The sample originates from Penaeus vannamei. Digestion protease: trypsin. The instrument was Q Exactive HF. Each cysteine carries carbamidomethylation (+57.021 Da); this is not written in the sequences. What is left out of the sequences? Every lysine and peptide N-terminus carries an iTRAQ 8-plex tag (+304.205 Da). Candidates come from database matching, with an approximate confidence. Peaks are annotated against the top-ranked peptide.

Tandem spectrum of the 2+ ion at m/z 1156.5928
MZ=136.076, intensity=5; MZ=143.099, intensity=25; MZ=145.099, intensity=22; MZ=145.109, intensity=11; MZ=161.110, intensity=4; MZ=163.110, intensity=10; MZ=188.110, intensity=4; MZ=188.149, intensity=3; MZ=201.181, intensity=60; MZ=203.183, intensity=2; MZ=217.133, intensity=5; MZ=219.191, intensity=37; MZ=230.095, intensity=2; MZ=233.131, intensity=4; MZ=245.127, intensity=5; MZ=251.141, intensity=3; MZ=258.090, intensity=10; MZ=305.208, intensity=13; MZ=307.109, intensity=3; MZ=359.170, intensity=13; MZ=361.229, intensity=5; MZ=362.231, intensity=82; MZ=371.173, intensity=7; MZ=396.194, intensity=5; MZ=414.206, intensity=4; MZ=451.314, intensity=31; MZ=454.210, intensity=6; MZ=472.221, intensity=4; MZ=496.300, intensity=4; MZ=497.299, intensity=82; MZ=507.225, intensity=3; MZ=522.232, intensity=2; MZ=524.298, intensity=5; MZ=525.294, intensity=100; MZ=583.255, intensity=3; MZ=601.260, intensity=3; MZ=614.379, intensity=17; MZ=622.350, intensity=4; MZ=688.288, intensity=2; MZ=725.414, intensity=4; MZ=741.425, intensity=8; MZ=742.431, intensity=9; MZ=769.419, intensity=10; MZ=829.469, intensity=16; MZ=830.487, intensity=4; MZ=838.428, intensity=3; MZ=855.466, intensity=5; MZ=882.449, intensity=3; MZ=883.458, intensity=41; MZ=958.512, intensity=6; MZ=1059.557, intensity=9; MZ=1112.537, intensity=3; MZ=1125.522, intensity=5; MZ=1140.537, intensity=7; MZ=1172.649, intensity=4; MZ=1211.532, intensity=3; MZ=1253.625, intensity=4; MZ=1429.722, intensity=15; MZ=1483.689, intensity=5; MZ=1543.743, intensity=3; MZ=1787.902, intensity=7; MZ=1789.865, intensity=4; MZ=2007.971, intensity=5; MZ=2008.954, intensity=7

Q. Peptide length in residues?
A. A total of 14 residues.

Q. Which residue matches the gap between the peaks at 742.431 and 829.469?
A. gap=87.038; residue=serine (S); residue mass=87.032

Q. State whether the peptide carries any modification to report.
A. No, nothing to report.

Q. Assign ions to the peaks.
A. 451.314 y1 +K; 614.379 y2 +Y; 742.431 y3 +Q; 829.469 y4 +S; 958.512 y5 +E; 1059.557 y6 +T; 1172.649 y7 +L; 1429.722 y9 +PC; 1543.743 y10 +N; 1787.902 y12 +PF; 362.231 b1 +G; 525.294 b2 +Y; 622.350 b3 +P; 769.419 b4 +F; 883.458 b5 +N; 1140.537 b7 +PC; 1253.625 b8 +L; 725.414 y3-NH3; 497.299 a2; 741.425 a4; 855.466 a5; 217.133 int(PF-CO); 230.095 int(PC-CO); 245.127 int(PF); 258.090 int(PC); 359.170 int(PFN); 371.173 int(PCL); 472.221 int(PCLT); 522.232 int(YPFN); 601.260 int(PCLTE); 136.076 imm(Y)

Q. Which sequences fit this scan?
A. GYPFNPCLTESQYK
Assignment confidence: secure

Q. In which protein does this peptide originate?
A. Arginine kinase Lit v 2 (B0FRF9), residues 133 to 146 (shared; other genes: 3).

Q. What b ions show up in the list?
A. b1, b2, b3, b4, b5, b7 and b8.

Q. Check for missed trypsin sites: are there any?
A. No, none.

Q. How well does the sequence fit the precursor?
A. The error is -2.5 ppm relative to the theoretical m/z of 1156.5957.